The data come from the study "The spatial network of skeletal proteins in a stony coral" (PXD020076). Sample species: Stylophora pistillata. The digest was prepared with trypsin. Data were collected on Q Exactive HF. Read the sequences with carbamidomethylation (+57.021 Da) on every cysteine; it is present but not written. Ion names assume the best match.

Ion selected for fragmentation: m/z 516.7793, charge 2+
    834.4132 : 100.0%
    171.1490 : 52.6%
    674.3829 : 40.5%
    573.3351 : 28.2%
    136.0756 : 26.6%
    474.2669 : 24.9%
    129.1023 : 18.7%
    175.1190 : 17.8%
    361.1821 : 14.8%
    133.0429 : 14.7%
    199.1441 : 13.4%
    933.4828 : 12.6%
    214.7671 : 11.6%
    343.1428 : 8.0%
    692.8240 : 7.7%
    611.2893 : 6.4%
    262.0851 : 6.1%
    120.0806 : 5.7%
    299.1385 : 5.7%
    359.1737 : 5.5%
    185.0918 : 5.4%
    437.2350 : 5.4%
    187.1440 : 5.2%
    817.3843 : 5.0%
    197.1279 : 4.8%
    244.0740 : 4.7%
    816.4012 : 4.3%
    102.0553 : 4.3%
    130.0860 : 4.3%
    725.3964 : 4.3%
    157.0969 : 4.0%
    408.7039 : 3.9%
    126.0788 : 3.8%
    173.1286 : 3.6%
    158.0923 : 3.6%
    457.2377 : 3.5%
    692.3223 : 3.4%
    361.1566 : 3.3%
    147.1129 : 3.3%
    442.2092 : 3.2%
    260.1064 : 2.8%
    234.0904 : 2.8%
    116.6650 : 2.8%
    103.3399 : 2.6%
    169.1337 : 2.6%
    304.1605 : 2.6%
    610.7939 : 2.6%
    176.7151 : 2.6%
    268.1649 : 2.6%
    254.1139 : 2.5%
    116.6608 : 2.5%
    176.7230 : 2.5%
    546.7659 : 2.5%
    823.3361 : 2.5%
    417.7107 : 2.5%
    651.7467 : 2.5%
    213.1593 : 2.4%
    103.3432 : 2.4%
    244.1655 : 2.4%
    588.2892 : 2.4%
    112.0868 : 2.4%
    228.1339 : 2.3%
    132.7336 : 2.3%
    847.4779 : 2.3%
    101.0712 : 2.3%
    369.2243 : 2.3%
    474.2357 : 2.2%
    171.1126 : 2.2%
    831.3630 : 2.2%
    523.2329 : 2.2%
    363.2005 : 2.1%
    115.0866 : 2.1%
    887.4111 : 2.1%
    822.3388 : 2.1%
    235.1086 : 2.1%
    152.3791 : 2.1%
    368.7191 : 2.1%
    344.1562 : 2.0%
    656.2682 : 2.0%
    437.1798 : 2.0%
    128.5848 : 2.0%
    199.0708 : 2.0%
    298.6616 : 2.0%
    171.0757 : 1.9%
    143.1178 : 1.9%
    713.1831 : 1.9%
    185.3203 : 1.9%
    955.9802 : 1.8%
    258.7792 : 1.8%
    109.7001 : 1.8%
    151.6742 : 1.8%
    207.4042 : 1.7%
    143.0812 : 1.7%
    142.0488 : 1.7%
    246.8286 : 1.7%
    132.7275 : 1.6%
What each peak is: E immonium (102.0553) | R-NH3 immonium (112.0868) | C(cam) immonium (133.0429) | int(IG-CO) (143.1178) | y1-NH3+ (158.0923) | int(IG) (171.1126) | a2+ (171.1490) | y1+ (175.1190) | b2+ (199.1441) | int(VI) (213.1593) | int(CT-CO) (234.0904) | int(CT-H2O) (244.0740) | int(VC) (260.1064) | int(CT) (262.0851) | y2+ (304.1605) | int(VCT-H2O) (343.1428) | y3-NH3+ (344.1562) | b3+ (359.1737) | int(VCT) (361.1566) | y3+ (361.1821) | y7-H2O++ (408.7039) | y7++ (417.7107) | b4-H2O+ (442.2092) | y4-NH3+ (457.2377) | int(CTVI) (474.2357) | y4+ (474.2669) | y5+ (573.3351) | y6+ (674.3829) | y7-H2O+ (816.4012) | y7-NH3+ (817.3843) | y7+ (834.4132) | y8+ (933.4828)
What it could be:
1. VVCTVIGER [very strong]
Modified residues: only the fixed ones
Chemical formula: C43H77N13O14S
Calculated mass: 1031.5434 Da
Error: +0.7 ppm
Intensity explained: 63%
Source protein: Neural cell adhesion molecule 2 (NCAM2, A0A2B4S6C7)
Protein positions: 49-57
Taxon: Stylophora pistillata